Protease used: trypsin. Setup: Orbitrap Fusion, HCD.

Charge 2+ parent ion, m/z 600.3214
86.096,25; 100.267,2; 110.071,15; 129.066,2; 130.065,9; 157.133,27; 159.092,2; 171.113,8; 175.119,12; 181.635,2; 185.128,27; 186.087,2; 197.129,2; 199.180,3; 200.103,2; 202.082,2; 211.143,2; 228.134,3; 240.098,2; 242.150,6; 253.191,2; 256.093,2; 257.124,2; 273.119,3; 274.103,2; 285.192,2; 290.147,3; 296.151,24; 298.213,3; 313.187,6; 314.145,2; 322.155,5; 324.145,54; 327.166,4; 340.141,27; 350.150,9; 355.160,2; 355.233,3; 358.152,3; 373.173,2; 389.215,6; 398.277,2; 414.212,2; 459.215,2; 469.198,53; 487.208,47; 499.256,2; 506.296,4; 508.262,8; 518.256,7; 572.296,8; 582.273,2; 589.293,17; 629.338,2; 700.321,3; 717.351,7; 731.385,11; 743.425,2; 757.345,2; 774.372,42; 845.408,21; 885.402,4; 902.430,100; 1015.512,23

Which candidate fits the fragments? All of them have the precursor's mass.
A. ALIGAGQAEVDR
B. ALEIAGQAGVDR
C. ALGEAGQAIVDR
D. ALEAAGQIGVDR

The answer is A, ALIGAGQAEVDR.

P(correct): 99%
Marked peaks:
86.10	imm L/I
129.07	internal-GA
157.13	a2
171.11	internal-IG
175.12	y1
185.13	b2
186.09	internal-GQ
200.10	internal-QA
242.15	internal-IGA
257.12	internal-AGQ
273.12	y2-NH3
290.15	y2
298.21	b3
314.15	internal-GAGQ
355.23	b4
389.22	y3
499.26	y10-H2O(2+)
508.26	y10(2+)
518.26	y4
589.29	y5
700.32	y6-NH3
717.35	y6
757.35	y7-NH3
774.37	y7
845.41	y8
885.40	y9-NH3
902.43	y9
1015.51	y10